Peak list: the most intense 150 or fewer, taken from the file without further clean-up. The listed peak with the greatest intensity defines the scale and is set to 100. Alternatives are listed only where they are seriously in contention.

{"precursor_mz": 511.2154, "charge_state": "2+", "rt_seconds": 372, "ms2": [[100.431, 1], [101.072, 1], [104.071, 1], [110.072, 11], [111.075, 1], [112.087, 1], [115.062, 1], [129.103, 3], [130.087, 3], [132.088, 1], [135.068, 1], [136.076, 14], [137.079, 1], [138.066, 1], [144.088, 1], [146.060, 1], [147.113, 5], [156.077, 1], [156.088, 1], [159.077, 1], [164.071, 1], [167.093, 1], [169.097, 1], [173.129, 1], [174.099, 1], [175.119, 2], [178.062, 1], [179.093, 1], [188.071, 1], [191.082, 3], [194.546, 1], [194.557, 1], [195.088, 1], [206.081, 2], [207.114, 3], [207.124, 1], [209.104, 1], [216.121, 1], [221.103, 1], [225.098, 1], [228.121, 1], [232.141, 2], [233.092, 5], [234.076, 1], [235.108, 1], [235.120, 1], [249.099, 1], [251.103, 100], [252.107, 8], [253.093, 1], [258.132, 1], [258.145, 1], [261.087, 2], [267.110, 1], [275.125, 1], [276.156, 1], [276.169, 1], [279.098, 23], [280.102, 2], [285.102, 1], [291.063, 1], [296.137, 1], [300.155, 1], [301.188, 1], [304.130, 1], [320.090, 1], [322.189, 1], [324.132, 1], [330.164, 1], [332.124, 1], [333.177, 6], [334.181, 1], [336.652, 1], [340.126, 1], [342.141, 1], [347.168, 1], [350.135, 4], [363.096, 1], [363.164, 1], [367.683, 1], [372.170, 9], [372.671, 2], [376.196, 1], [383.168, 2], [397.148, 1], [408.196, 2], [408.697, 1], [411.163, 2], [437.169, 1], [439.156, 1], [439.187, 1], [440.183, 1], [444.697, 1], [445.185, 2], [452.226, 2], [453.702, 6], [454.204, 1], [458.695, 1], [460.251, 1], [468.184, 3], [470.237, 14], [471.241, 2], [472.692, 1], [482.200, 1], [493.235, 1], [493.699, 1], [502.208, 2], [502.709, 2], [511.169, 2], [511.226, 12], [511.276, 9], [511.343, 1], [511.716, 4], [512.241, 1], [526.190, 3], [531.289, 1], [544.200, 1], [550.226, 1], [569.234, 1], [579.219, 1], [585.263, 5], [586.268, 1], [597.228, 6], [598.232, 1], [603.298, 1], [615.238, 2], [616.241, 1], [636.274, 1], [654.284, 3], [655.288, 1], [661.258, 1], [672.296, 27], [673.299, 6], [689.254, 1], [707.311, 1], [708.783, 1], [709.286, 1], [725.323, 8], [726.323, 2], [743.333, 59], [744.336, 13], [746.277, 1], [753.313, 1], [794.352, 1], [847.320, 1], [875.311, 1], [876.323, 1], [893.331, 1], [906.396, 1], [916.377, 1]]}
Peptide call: DYASDHGEK (0.99)
Calculated monoisotopic mass: 1020.4149 Da
Organism: Homo sapiens
Observed mass: 1020.416 Da
Order not shown by the fragments: none
Peak identities: imm(H) at 110.072 | imm(H) isotope at 111.075 | y(1)-H2O at 129.103 | y(1)-NH3 at 130.087 | imm(Y) at 136.076 | imm(Y) isotope at 137.079 | y(1) at 147.113 | int. AS at 159.077 | int. HG-CO at 167.093 | int. HG at 195.088 | int. YA-CO at 207.114 | int. DH-CO at 225.098 | int. YA at 235.108 | a(2) at 251.103 | a(2) isotope at 252.107 | int. DH at 253.093 | y(2)-H2O at 258.145 | b(2)-H2O at 261.087 | y(2) at 276.156 | b(2) at 279.098 | b(2) isotope at 280.102 | int. HGE at 324.132 | b(3)-H2O at 332.124 | y(3) at 333.177 | y(3) isotope at 334.181 | y(6)^2 at 336.652 | int. SDH at 340.126 | b(3) at 350.135 | y(7)-H2O^2 at 363.164 | y(7)^2 at 372.170 | y(7)^2 isotope at 372.671 | int. SDHG at 397.148 | int. ASDH at 411.163 | b(4) at 437.169 | int. DHGE at 439.156 | y(8)-H2O^2 at 444.697 | y(8)-NH3^2 at 445.185 | y(4)-H2O at 452.226 | y(8)^2 at 453.702 | y(8)^2 isotope at 454.204 | y(4) at 470.237 | y(4) isotope at 471.241 | parent-H2O^2 at 502.208 | parent-H2O^2 isotope at 502.709 | y(5) at 585.263 | y(5) isotope at 586.268 | y(6)-H2O at 654.284 | y(6)-H2O isotope at 655.288 | a(6) at 661.258 | y(6) at 672.296 | y(6) isotope at 673.299 | b(6) at 689.254 | y(7)-H2O at 725.323 | y(7)-H2O isotope at 726.323 | y(7) at 743.333 | y(7) isotope at 744.336 | b(7) at 746.277 | a(8) at 847.320 | b(8) at 875.311 | y(8) at 906.396

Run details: Sample: Homo sapiens. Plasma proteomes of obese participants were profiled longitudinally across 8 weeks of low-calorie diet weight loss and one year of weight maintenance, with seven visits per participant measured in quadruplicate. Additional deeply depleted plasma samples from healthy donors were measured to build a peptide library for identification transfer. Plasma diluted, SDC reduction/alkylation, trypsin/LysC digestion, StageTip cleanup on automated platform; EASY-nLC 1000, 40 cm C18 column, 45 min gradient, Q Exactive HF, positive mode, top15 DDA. Conditions of this sample: material: blood plasma. Fragmentation technique: HCD.